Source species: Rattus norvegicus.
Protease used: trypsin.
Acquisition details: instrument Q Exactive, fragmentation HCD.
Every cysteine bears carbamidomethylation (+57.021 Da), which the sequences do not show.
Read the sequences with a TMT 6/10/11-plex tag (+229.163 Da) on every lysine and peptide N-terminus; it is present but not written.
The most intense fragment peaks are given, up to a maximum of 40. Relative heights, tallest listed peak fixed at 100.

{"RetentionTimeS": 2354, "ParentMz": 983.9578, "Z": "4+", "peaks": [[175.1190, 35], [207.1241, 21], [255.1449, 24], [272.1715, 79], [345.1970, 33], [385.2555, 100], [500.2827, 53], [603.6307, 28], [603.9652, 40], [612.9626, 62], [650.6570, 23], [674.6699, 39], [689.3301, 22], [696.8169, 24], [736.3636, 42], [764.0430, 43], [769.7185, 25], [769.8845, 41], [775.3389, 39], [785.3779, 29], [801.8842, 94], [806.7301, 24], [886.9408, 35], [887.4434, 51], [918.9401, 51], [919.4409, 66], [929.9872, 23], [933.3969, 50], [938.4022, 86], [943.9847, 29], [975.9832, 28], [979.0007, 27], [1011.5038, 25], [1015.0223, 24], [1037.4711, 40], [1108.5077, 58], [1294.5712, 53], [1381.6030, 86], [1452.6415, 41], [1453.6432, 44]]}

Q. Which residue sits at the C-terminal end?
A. R = arginine.

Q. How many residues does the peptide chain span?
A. It has 33 residues.

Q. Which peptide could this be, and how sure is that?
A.
#1 DQSEEDM[Oxidation]VGRPLPHLAANM[Oxidation]QASGEAVYCDDIPR [0.99]

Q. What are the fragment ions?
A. 175.1190 (y1), 272.1715 (y2), 385.2555 (y3), 500.2827 (y4), 775.3389 (y6), 938.4022 (y7), 1037.4711 (y8), 1108.5077 (y9), 1294.5712 (y11), 1381.6030 (y12), 1452.6415 (y13), 345.1970 (b1), 689.3301 (b4), 933.3969 (b6), 696.8169 (b10²⁺), 801.8842 (b12²⁺), 918.9401 (b14²⁺), 612.9626 (b14³⁺), 650.6570 (b15³⁺), 255.1449 (y2-NH3), 919.4409 (b14²⁺+i), 1453.6432 (y13+i)